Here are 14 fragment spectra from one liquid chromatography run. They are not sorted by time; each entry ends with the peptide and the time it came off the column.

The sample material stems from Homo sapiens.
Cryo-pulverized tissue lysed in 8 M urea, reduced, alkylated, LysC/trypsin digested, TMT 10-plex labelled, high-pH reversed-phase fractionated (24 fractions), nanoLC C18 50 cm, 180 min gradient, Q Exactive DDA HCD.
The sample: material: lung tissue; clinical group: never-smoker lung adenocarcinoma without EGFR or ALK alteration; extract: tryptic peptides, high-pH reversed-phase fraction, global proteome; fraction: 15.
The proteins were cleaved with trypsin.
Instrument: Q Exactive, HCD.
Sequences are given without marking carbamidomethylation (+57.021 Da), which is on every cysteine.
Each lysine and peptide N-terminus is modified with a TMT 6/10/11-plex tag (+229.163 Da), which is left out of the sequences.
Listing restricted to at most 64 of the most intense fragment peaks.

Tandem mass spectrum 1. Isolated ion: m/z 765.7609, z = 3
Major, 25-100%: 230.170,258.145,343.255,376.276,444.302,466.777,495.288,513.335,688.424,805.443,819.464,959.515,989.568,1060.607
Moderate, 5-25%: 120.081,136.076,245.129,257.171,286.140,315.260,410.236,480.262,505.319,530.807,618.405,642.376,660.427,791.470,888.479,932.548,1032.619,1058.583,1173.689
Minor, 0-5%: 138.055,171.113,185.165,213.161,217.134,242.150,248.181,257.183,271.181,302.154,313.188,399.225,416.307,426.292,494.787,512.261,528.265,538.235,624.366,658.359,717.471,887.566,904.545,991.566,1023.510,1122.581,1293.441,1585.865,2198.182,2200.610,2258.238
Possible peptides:
1) LTPFMLGALVAM(+15.99)YEHK (very strong)
Assigned peaks: y1 +K at 376.28, y2 +H at 513.34, y2^2+ at 257.17, y3 +E at 642.38, y4 +Y at 805.44, y6 +AM(+15.99) at 1023.51, y6^2+ at 512.26, y7 +V at 1122.58, b1 +L at 343.26, b2 +T at 444.30, b4 +PF at 688.42, b5 +M at 819.46, b6 +L at 932.55, b7 +G at 989.57, b8 +A at 1060.61, b9 +L at 1173.69, y3-18 at 624.37, y5-64 at 888.48, y6-64 at 959.52, y6-64^2+ at 480.26, y7-64 at 1058.58, b2-18 at 426.29, a1 at 315.26, a2 at 416.31, a4 at 660.43, a5 at 791.47, LG internal at 171.11, LV-28 internal at 185.17, LV internal at 213.16, PF-28 internal at 217.13, LGA internal at 242.15, PF internal at 245.13, MLG internal at 302.15, F immonium at 120.08, Y immonium at 136.08, tag ion at 230.17
Eluted at 176.5 min

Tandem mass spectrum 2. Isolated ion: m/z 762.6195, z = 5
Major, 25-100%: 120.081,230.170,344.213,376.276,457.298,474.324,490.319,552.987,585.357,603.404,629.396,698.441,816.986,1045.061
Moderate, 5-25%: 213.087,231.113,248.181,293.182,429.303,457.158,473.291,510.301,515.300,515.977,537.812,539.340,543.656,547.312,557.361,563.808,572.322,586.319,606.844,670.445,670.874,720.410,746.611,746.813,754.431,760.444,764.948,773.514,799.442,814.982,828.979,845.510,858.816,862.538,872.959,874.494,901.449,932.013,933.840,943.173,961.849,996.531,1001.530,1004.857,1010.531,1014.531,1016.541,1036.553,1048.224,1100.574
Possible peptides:
1) NLQLFM(+15.99)ENKQPEDDLFDRLNTGILNK (very strong)
Assigned peaks: y1 +K at 376.28, y2 +N at 490.32, y3 +L at 603.40, y5 +GI at 773.51, y9^2+ at 629.40, y11^2+ +FD at 760.44, y12^2+ +L at 816.99, y13^2+ +D at 874.49, y14^2+ +D at 932.01, y15^2+ +E at 996.53, y16^2+ +P at 1045.06, y18^3+ +KQ at 858.82, b1 +N at 344.21, b2 +L at 457.30, b3 +Q at 585.36, b4 +L at 698.44, b5 +F at 845.51, y2-17 at 473.29, y16-17^2+ at 1036.55, y17-17^2+ at 1100.57, a2 at 429.30, a3 at 557.36, a4 at 670.45, PEDD internal at 457.16, F immonium at 120.08, tag ion at 230.17
Eluted at 160.2 min

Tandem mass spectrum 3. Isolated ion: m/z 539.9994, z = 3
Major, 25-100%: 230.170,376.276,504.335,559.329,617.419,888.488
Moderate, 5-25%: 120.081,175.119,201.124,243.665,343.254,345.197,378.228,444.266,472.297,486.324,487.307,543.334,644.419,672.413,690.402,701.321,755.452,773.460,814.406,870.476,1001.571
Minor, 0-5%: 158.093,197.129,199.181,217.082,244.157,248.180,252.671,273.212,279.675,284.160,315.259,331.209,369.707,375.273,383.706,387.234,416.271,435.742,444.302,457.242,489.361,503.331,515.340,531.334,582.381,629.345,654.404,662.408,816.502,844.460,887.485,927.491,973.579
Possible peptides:
1) LESLTDIIQK (very strong)
Assigned peaks: y1 +K at 376.28, y2 +Q at 504.34, y2^2+ at 252.67, y3 +I at 617.42, b1 +L at 343.25, b2 +E at 472.30, b3 +S at 559.33, b4 +L at 672.41, b5 +T at 773.46, b6 +D at 888.49, b7 +I at 1001.57, y2-18 at 486.32, y2-17 at 487.31, y2-17^2+ at 244.16, b4-18 at 654.40, b5-18 at 755.45, b6-18 at 870.48, a1 at 315.26, a2 at 444.30, a3 at 531.33, a4 at 644.42, a7 at 973.58, SL internal at 201.12, ES internal at 217.08, tag ion at 230.17
Eluted at 167.1 min

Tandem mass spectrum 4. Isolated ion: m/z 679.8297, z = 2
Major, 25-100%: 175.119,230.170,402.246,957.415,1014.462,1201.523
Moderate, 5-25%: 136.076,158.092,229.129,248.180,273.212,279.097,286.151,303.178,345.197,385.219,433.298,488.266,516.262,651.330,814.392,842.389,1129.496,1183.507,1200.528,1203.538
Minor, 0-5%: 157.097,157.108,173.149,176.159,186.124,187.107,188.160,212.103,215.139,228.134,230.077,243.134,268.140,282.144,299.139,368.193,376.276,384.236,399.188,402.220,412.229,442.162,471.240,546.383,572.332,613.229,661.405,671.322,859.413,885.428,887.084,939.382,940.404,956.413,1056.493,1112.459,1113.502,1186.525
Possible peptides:
1) DGNYYDVGAR (very strong)
Assigned peaks: y1 +R at 175.12, y3 +GA at 303.18, y4 +V at 402.25, y9 at 1014.46, b1 +D at 345.20, b2 +G at 402.22, b3 +N at 516.26, b5 +YY at 842.39, b6 +D at 957.42, b7 +V at 1056.49, b8 +G at 1113.50, y1-18 at 157.11, y1-17 at 158.09, y2-17 at 229.13, y3-17 at 286.15, y4-18 at 384.24, y4-17 at 385.22, a3 at 488.27, a5 at 814.39, precursor-17^2+ at 671.32, VG internal at 157.10, VGA internal at 228.13, YD internal at 279.10, YYD internal at 442.16, Y immonium at 136.08, tag ion at 230.17
Eluted at 109.0 min

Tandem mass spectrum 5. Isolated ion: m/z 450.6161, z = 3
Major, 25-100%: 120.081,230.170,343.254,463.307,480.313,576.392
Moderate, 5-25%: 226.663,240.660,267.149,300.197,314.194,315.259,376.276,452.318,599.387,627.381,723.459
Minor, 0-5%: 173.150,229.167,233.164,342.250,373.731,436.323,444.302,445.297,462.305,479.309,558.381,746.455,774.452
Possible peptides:
1) IHFFLSK (very strong)
Assigned peaks: y1 +K at 376.28, y2 +S at 463.31, y3 +L at 576.39, y4 +F at 723.46, b1 +I at 343.25, b2 +H at 480.31, b2^2+ at 240.66, b3 +F at 627.38, b3^2+ at 314.19, b4 +F at 774.45, y2-18 at 445.30, y3-18 at 558.38, b2-18 at 462.31, a1 at 315.26, a2 at 452.32, a3 at 599.39, a4 at 746.46, F immonium at 120.08, tag ion at 230.17
Eluted at 149.3 min

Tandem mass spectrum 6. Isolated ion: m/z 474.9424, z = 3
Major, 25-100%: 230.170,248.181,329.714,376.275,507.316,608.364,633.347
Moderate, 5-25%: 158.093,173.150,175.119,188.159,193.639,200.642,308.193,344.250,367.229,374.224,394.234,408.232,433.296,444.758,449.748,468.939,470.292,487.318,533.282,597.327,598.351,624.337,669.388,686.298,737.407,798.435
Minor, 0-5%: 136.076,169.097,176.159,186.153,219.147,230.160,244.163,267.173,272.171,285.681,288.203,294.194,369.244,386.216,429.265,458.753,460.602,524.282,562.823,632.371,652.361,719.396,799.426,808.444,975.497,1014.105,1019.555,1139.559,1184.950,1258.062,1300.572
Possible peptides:
1) RTQAETMK (very strong)
Assigned peaks: y1 +K at 376.28, y2 +M at 507.32, y3 +T at 608.36, y4 +E at 737.41, y5 +A at 808.44, b1^2+ +R at 193.64, b2 +T at 487.32, b2^2+ at 244.16, b3^2+ +Q at 308.19, b5^2+ +AE at 408.23, b6^2+ +T at 458.75, b7^2+ +M at 524.28, y4-18 at 719.40, b2-17 at 470.29, b3-17 at 598.35, b4-17 at 669.39, b5-17 at 798.44, b6-18^2+ at 449.75, precursor-18^3+ at 468.94, tag ion at 230.17
Eluted at 78.9 min

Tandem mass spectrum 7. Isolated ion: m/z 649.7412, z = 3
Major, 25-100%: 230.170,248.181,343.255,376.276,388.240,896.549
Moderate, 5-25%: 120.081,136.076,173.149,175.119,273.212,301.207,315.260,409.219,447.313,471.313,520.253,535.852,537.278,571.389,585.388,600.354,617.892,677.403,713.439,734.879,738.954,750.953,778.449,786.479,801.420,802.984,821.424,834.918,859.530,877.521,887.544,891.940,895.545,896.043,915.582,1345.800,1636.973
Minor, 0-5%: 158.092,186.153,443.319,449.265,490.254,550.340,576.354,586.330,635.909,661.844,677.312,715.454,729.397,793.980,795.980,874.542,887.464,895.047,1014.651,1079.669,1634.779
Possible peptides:
1) LQLEKVTTEAK (very strong)
Assigned peaks: y1 +K at 376.28, y2 +A at 447.31, y3 +E at 576.35, y4 +T at 677.40, y5 +T at 778.45, y6 +V at 877.52, y7^2+ +K at 617.89, y9^2+ +LE at 738.95, y10^2+ +Q at 802.98, b1 +L at 343.26, b2 +Q at 471.31, b4 +LE at 713.44, b5^2+ +K at 535.85, b6^2+ +V at 585.39, b7^2+ +T at 635.91, b9^2+ +TE at 750.95, b10^2+ +A at 786.48, y8-18 at 1345.80, y10-18^2+ at 793.98, a1 at 315.26, a2 at 443.32, tag ion at 230.17
Eluted at 132.6 min

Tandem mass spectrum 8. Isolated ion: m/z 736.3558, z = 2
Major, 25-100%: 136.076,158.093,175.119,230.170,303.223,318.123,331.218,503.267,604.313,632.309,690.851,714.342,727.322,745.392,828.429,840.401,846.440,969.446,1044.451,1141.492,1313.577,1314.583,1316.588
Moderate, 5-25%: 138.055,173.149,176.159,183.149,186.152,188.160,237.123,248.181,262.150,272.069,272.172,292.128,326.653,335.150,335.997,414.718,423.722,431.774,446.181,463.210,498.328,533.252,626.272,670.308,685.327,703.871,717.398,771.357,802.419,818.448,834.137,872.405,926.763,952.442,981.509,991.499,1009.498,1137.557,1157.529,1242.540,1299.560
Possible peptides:
1) TGDEITYQCR (very strong)
Assigned peaks: y1 +R at 175.12, y2 +C at 335.15, y3 +Q at 463.21, y4 +Y at 626.27, y5 +T at 727.32, y6 +I at 840.40, y7 +E at 969.45, y9 +GD at 1141.49, b1 +T at 331.22, b3 +GD at 503.27, b4 +E at 632.31, b5 +I at 745.39, b6 +T at 846.44, b7 +Y at 1009.50, b8 +Q at 1137.56, y1-17 at 158.09, y2-17 at 318.12, y3-17 at 446.18, b6-18 at 828.43, b7-18 at 991.50, a1 at 303.22, a4 at 604.31, a5 at 717.40, a6 at 818.45, a7 at 981.51, YQ internal at 292.13, Y immonium at 136.08, tag ion at 230.17
Eluted at 102.6 min

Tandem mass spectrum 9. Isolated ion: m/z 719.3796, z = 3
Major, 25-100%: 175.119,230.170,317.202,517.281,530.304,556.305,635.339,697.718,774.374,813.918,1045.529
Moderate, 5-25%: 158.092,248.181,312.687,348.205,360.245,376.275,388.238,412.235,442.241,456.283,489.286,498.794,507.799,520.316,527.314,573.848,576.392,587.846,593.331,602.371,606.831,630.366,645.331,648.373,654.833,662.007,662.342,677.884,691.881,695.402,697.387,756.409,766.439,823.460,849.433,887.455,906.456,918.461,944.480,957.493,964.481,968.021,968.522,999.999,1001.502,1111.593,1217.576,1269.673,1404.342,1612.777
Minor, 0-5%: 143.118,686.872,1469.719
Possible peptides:
1) SARPAAGVGDTGIEDANAVR (very strong)
Assigned peaks: y1 +R at 175.12, y5 at 530.30, y6 +D at 645.33, y7 +E at 774.37, y8 +I at 887.46, y9 +G at 944.48, y10 +T at 1045.53, y12 +GD at 1217.58, y17 at 1612.78, b1 +S at 317.20, b2 +A at 388.24, b9^2+ at 498.79, b10 +D at 1111.59, b10^2+ at 556.31, b11^2+ +T at 606.83, b12 +G at 1269.67, b12^2+ at 635.34, b13^2+ +I at 691.88, b14^2+ +E at 756.41, b15^2+ +D at 813.92, b16^2+ +A at 849.43, b17^2+ +N at 906.46, y1-17 at 158.09, y4-17 at 442.24, b3-17 at 527.31, b4-17^2+ at 312.69, b5-17 at 695.40, b5-17^2+ at 348.21, b6-17 at 766.44, b7-17 at 823.46, b7-17^2+ at 412.24, a2 at 360.25, tag ion at 230.17
Eluted at 105.2 min

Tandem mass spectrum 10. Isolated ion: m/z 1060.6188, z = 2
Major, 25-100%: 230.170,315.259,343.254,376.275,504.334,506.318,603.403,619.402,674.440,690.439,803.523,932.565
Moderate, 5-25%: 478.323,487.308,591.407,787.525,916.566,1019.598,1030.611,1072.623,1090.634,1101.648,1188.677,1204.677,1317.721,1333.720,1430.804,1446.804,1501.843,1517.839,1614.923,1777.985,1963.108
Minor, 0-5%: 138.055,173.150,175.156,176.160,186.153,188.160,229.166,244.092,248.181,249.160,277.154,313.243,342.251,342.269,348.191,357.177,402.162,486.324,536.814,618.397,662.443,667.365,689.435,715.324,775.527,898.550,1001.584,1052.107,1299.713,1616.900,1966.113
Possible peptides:
1) IYLAIESANELAVQK (very strong)
Assigned peaks: y1 +K at 376.28, y2 +Q at 504.33, y3 +V at 603.40, y4 +A at 674.44, y5 +L at 787.53, y6 +E at 916.57, y7 +N at 1030.61, y8 +A at 1101.65, y9 +S at 1188.68, y10 +E at 1317.72, y11 +I at 1430.80, y12 +A at 1501.84, y13 +L at 1614.92, y14 +Y at 1777.99, b1 +I at 343.25, b2 +Y at 506.32, b3 +L at 619.40, b4 +A at 690.44, b5 +I at 803.52, b6 +E at 932.57, b7 +S at 1019.60, b8 +A at 1090.63, b9 +N at 1204.68, b10 +E at 1333.72, b11 +L at 1446.80, b12 +A at 1517.84, b13 +V at 1616.90, y2-18 at 486.32, y2-17 at 487.31, y6-18 at 898.55, y10-18 at 1299.71, b7-18 at 1001.58, b8-18 at 1072.62, a1 at 315.26, a2 at 478.32, a3 at 591.41, a4 at 662.44, a5 at 775.53, precursor-17^2+ at 1052.11, NE internal at 244.09, YL-28 internal at 249.16, YL internal at 277.15, YLA internal at 348.19, NEL internal at 357.18, ESAN internal at 402.16, tag ion at 230.17
Eluted at 171.1 min

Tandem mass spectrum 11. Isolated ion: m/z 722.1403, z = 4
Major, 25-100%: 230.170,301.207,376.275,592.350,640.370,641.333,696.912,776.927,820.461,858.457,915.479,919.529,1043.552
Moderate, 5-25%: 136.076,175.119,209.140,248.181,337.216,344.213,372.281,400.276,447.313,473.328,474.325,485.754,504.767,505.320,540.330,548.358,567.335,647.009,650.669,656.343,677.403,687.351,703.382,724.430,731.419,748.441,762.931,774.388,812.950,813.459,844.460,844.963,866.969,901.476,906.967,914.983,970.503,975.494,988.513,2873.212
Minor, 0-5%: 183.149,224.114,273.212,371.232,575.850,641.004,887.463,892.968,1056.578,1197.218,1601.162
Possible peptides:
1) NLQRPLQAELCYNHVVESEK (very strong)
Assigned peaks: y1 +K at 376.28, y2 +E at 505.32, y3 +S at 592.35, y5 +VE at 820.46, y6 +V at 919.53, b1 +N at 344.21, b4^2+ +LQR at 371.23, b7^2+ +PLQ at 540.33, b8^2+ +A at 575.85, b9^2+ +E at 640.37, b10^2+ +L at 696.91, b11^2+ +C at 776.93, b12^2+ +Y at 858.46, b13^2+ +N at 915.48, b14^3+ +H at 656.34, y4-18 at 703.38, b4-17 at 724.43, b13-17^2+ at 906.97, b14-17^2+ at 975.49, Y immonium at 136.08, tag ion at 230.17
Eluted at 132.1 min

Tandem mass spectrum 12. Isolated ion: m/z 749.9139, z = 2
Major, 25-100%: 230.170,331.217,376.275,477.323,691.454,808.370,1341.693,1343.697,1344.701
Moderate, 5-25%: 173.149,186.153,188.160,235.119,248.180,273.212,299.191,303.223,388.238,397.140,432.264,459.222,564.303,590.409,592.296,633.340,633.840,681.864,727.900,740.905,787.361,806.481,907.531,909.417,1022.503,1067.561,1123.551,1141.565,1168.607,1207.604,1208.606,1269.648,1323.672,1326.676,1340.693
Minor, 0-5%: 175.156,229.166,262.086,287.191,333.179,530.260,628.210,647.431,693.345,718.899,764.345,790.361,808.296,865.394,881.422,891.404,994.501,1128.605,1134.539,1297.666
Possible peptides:
1) TTCTDTLTK (very strong)
Assigned peaks: y1 +K at 376.28, y2 +T at 477.32, y3 +L at 590.41, y4 +T at 691.45, y5 +D at 806.48, y6 +T at 907.53, y7 +C at 1067.56, y8 +T at 1168.61, b1 +T at 331.22, b2 +T at 432.26, b3 +C at 592.30, b4 +T at 693.35, b5 +D at 808.37, b6 +T at 909.42, b7 +L at 1022.50, b8 +T at 1123.55, b5-18 at 790.36, b6-18 at 891.40, a1 at 303.22, a3 at 564.30, a6 at 881.42, a7 at 994.50, precursor-18^2+ at 740.91, TC internal at 262.09, tag ion at 230.17
Eluted at 107.1 min

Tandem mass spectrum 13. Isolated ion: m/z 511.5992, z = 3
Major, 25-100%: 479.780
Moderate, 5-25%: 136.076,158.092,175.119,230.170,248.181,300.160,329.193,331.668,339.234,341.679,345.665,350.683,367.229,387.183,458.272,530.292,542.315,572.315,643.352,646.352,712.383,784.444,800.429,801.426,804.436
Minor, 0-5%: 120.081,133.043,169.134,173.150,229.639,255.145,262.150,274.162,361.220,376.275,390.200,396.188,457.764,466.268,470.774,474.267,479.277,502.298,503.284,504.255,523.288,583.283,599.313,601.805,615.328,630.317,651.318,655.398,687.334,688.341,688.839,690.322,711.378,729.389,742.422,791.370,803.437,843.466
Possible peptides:
1) HYCTVANPVSR (very strong)
Assigned peaks: y1 +R at 175.12, y2 +S at 262.15, y3 +V at 361.22, y4 +P at 458.27, y4^2+ at 229.64, y5 +N at 572.32, y6 +A at 643.35, y7 +V at 742.42, y8 +T at 843.47, b1 +H at 367.23, b2 +Y at 530.29, b3 +C at 690.32, b3^2+ at 345.67, b4 +T at 791.37, b4^2+ at 396.19, y1-17 at 158.09, b4-18^2+ at 387.18, a1 at 339.23, a2 at 502.30, C(cam) immonium at 133.04, Y immonium at 136.08, tag ion at 230.17
Eluted at 91.9 min

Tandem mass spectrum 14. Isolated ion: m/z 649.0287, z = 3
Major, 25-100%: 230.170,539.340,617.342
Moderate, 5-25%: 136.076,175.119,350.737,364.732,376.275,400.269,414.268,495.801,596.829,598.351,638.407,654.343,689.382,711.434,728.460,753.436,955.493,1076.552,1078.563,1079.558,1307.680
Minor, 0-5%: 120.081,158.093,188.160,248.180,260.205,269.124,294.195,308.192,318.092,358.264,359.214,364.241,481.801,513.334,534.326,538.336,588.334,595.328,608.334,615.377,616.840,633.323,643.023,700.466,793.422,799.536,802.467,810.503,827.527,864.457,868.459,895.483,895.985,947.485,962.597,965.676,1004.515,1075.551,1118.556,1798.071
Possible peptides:
1) RTQIVYSDDVYK (very strong)
Assigned peaks: y1 +K at 376.28, y2 +Y at 539.34, y3 +V at 638.41, y4 +D at 753.44, y5 +D at 868.46, y6 +S at 955.49, y7 +Y at 1118.56, b3 +RTQ at 615.38, b3^2+ at 308.19, b4 +I at 728.46, b4^2+ at 364.73, b5 +V at 827.53, b5^2+ at 414.27, b6^2+ +Y at 495.80, b8^2+ +SD at 596.83, b9 +D at 1307.68, b9^2+ at 654.34, y1-18 at 358.26, b3-17 at 598.35, b4-17 at 711.43, b5-17 at 810.50, a4 at 700.47, a5 at 799.54, precursor-18^3+ at 643.02, SDD internal at 318.09, Y immonium at 136.08, tag ion at 230.17
Eluted at 117.6 min